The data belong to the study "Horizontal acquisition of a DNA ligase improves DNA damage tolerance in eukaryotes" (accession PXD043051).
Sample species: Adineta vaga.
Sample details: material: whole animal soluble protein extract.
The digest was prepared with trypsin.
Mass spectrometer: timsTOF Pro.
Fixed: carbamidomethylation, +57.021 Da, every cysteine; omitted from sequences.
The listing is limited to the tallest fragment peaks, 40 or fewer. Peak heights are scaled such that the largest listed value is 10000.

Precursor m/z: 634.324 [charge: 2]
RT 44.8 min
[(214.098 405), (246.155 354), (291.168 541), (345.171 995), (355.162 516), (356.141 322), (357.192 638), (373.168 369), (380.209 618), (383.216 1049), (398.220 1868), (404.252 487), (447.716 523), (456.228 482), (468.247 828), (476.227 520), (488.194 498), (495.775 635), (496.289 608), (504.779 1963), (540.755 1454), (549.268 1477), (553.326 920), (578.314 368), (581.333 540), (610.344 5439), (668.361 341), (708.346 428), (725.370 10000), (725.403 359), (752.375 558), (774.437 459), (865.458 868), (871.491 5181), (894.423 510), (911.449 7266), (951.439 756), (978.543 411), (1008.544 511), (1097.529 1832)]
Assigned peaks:
| m/z | ion |
|---|---|
| 246.155 | y2 +AR |
| 383.216 | y3 +H |
| 553.326 | y5 +GI |
| 610.344 | y6 +G |
| 725.370 | y7 +D |
| 911.449 | y8 +W |
| 456.228 | y8++ |
| 1097.529 | y9 +W |
| 549.268 | y9++ |
| 357.192 | b3 +AVW |
| 708.346 | y7-NH3 |
| 894.423 | y8-NH3 |
| 447.716 | y8-NH3++ |
| 540.755 | y9-NH3++ |
| 345.171 | internal WW-CO |
| 373.168 | internal WW |
| 488.194 | internal WWD |
Top hit: AVWWDGGIHAR
Confidence: near certain, 99%
Modified residues: none; Elemental formula: C59H82N18O14; Bonds covered: 7 of 10; Measured neutral mass: 1266.633 Da
Probably co-isolated: LFHPEQLISGK/2 at m/z 634.86, with y3 291.168, b3 398.220, y4 404.252, b6 752.375, y7 774.437, b7 865.458, y8 871.491, b8 978.543, y9 1008.544